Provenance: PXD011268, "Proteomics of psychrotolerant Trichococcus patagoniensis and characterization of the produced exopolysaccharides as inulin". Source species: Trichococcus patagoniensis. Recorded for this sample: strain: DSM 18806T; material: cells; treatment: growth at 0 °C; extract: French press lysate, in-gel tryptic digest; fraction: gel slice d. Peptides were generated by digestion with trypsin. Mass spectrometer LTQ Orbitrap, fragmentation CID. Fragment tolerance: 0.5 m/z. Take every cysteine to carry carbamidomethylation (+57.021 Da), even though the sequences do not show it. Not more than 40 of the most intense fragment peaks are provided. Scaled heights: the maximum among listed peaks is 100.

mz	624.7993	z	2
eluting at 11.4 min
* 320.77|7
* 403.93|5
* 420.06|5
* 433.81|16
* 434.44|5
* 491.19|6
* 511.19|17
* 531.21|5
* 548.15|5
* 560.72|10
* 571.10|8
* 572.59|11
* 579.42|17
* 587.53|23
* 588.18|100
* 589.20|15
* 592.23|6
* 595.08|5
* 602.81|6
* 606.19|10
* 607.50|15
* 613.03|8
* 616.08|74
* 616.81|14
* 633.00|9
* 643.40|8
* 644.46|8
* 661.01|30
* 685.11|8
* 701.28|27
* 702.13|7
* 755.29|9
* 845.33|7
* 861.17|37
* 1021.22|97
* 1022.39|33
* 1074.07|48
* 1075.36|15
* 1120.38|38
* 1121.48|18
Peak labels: y3 = 403.93 | y4 = 491.19 | y5 = 588.18 | y6 = 701.28 | y7 = 861.17 | y8 = 1021.22 | y8^2 = 511.19 | y9 = 1120.38 | y9^2 = 560.72 | b4 = 548.15 | b5 = 661.01 | b7 = 845.33 | b9 = 1074.07 | y5-NH3 = 571.10 | b4-NH3 = 531.21 | p-H2O^2 = 616.08 | y5 13C = 589.20 | y6 13C = 702.13 | y8 13C = 1022.39 | y9 13C = 1121.48
Best hit: KVCCLPSNDR - 99%
Cleavages seen: 8 of 9
Source protein: UPF0251 protein C8U37_10850 (C8U37_10850, A0A2T5IL03)
Location: 9-18
Species: Trichococcus patagoniensis
Precursor neutral mass: 1247.584 Da
Residues whose order the peaks leave open: N8-D9